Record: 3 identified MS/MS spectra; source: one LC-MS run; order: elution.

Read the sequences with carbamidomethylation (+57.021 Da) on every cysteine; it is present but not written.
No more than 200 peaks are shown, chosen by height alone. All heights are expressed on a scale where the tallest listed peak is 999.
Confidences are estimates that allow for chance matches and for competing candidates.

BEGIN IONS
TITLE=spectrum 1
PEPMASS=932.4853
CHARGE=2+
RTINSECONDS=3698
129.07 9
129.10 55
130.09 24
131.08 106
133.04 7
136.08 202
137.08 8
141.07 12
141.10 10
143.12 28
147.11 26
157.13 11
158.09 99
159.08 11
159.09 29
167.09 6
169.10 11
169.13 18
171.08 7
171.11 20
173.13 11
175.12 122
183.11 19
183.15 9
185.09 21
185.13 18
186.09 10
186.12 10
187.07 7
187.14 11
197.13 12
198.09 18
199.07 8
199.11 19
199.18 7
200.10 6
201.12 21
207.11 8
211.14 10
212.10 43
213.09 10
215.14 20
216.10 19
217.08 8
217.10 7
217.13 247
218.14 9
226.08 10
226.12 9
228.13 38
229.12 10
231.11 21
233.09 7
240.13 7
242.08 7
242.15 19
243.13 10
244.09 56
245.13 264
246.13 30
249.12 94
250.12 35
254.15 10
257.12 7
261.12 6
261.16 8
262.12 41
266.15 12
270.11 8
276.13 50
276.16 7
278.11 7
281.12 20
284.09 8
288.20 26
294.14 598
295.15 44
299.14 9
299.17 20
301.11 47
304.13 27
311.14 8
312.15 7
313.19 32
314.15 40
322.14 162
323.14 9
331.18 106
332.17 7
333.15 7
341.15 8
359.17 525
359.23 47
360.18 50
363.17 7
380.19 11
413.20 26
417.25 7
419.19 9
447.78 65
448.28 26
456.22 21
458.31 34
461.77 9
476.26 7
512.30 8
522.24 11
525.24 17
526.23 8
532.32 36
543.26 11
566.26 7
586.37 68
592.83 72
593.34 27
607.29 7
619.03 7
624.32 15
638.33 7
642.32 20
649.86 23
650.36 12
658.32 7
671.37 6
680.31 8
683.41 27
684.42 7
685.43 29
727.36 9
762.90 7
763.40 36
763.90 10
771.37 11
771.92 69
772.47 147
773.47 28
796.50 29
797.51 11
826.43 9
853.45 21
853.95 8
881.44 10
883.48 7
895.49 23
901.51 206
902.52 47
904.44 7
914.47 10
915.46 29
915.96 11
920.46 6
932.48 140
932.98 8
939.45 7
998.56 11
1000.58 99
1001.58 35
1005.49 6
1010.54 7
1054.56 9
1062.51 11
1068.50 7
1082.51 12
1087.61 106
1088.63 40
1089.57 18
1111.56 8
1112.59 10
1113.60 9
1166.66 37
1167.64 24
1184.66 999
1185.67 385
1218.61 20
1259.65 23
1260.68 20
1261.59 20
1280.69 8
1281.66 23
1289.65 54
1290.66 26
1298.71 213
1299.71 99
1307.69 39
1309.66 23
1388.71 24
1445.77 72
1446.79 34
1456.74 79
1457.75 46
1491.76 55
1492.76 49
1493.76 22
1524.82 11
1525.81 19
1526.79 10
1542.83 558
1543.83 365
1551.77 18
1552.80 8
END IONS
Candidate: LAQYVAENDTNLPFLR
ID confidence: fairly confident, 90%
Alternatives: none
Formula: C84H130N22O26; Monoisotopic mass: 1862.9527 Da; Cleavages seen: 9 of 15; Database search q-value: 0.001; Source protein: Methyltransferase domain-containing protein (PHATRDRAFT_50373, B7GDX2); Protein's organism: Phaeodactylum tricornutum; Order not shown by the fragments: L1-A2, N8-L12, P13-F14
Fragment ions:
- imm(Y), 136.08
- imm(Y) M+1, 137.08
- a2, 157.13
- y1-NH3, 158.09
- y1, 175.12
- b2, 185.13
- y2, 288.20
- b3, 313.19
- y4, 532.32
- y9, 1089.57
- y10, 1218.61
- y11, 1289.65
- y11 M+1, 1290.66
- y12, 1388.71
- y13, 1551.77

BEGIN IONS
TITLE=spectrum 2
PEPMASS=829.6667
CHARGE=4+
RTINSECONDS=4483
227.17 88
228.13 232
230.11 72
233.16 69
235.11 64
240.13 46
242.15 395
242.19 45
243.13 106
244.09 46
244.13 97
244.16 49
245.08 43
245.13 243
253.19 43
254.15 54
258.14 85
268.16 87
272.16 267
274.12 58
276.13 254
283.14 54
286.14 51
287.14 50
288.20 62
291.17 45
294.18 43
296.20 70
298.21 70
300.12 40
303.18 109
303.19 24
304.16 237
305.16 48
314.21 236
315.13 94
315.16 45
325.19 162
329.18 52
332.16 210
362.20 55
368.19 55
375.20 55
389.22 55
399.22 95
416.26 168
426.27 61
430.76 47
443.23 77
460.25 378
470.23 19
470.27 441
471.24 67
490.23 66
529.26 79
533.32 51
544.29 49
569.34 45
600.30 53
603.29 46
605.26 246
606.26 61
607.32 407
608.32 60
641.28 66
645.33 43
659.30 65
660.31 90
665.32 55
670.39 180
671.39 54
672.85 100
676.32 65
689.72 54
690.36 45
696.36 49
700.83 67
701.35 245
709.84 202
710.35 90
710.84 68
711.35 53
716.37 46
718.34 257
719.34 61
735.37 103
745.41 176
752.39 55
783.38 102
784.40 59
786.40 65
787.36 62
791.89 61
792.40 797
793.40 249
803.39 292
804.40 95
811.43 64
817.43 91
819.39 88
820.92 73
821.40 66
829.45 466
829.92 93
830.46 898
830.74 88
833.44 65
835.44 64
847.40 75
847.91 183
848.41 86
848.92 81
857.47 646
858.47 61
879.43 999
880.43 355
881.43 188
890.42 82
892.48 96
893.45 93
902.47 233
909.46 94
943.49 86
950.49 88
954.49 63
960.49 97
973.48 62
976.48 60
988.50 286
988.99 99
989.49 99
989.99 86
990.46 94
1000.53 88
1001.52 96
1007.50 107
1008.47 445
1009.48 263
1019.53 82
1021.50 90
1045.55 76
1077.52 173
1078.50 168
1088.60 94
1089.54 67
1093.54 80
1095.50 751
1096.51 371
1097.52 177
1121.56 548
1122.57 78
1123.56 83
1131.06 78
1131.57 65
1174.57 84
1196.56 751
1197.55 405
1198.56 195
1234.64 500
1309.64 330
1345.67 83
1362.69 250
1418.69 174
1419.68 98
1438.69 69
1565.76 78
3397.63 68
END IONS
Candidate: TLVPFSASDITAKGDEVFQLTSESGQFGVER
ID confidence: fairly confident, 90%
Alternatives: none
Formula: C146H227N37O51; Monoisotopic mass: 3314.6307 Da; Cleavages seen: 13 of 30; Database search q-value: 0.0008; Source protein: ATP synthase gamma chain, chloroplastic (ATPC, Q41075); Protein's organism: Phaeodactylum tricornutum; Order not shown by the fragments: L2-V3, P4-D15, E16-Q19, G28-V29, E30-R31
Fragment ions:
- int. GVE, 286.14
- y2-NH3, 287.14
- b3-H2O, 296.20
- y2, 304.16
- y2 M+1, 305.16
- b3, 314.21
- int. PFS, 332.16
- y6^2+, 368.19
- int. VFQ, 375.20
- int. FQL, 389.22
- y4, 460.25
- int. PFSAS, 490.23
- int. PFSASD, 605.26
- int. PFSASD M+1, 606.26
- y5, 607.32
- y5 M+1, 608.32
- y13-H2O^2+, 710.35
- y6, 735.37
- b15^2+, 752.39
- y7, 792.40
- y7 M+1, 793.40
- y30^4+, 804.40
- y8, 879.43
- y8 M+1, 880.43
- y8 M+2, 881.43
- y9-H2O, 990.46
- y9, 1008.47
- y9 M+1, 1009.48
- y10, 1095.50
- y10 M+1, 1096.51
- y10 M+2, 1097.52
- y11, 1196.56
- y11 M+1, 1197.55
- y11 M+2, 1198.56
- y12, 1309.64
Probable second peptide in the scan: ALIQLNDFETVLAGR (2+), giving b3 298.21, y3 303.18, y4 416.26, b4 426.27, y8 892.48, y10 1121.56, y11 1234.64, y12 1362.69

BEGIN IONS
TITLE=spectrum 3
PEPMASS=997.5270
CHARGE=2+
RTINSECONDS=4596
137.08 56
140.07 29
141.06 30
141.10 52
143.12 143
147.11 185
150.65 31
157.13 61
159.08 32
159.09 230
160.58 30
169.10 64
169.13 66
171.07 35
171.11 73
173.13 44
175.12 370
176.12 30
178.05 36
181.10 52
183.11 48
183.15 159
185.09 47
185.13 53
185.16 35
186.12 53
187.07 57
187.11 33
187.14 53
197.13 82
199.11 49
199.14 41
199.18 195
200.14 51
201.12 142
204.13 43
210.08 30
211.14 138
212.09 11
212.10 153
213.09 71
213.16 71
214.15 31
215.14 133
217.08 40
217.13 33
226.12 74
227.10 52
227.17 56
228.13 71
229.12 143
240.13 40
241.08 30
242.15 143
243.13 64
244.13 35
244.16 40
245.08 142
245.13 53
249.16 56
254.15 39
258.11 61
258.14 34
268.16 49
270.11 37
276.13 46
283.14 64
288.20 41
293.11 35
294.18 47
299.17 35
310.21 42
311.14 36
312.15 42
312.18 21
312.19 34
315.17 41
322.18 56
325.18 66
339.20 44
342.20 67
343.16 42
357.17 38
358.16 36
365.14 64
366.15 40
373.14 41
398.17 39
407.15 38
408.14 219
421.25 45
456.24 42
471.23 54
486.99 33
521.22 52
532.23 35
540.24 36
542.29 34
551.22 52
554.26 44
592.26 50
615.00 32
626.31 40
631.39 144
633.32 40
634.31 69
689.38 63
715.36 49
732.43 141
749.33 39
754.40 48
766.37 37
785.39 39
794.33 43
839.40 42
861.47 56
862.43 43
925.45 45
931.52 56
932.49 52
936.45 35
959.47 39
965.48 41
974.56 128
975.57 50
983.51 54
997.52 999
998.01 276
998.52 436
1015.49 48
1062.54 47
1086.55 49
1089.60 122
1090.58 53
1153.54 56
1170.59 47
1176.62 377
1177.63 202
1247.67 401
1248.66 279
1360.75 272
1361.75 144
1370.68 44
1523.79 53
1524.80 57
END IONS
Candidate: LIDEYLASDIETPIVFR
ID confidence: confident, 99%
Alternatives: none
Formula: C92H144N20O29; Monoisotopic mass: 1993.0408 Da; Cleavages seen: 14 of 16; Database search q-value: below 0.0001; Source protein: CSD domain-containing protein (PHATRDRAFT_46078, B7FZZ4); Protein's organism: Phaeodactylum tricornutum; Order not shown by the fragments: P13-I14
Fragment ions:
- y1, 175.12
- y1 M+1, 176.12
- a2, 199.18
- b2, 227.17
- int. TPI-H2O, 294.18
- int. TPI, 312.19
- y2, 322.18
- b3, 342.20
- int. IDE, 358.16
- int. DEY, 408.14
- y3, 421.25
- int. IDEY, 521.22
- y5, 631.39
- b5, 634.31
- y6, 732.43
- y7, 861.47
- y8, 974.56
- y8 M+1, 975.57
- p^2+, 997.52
- p^2+ M+1, 998.01
- p^2+ M+2, 998.52
- y9, 1089.60
- y10, 1176.62
- y10 M+1, 1177.63
- y11, 1247.67
- y12, 1360.75
- y12 M+1, 1361.75
- y13, 1523.79
- y13 M+1, 1524.80

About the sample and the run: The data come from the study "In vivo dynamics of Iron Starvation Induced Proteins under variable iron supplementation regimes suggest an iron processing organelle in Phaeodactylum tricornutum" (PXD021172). The origin of the sample is Phaeodactylum tricornutum. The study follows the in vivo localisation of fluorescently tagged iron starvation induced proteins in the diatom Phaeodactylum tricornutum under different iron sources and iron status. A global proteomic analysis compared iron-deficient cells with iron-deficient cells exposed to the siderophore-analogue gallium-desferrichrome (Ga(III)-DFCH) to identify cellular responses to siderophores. Proteolytic enzyme: trypsin. Acquisition was done on Q Exactive Plus.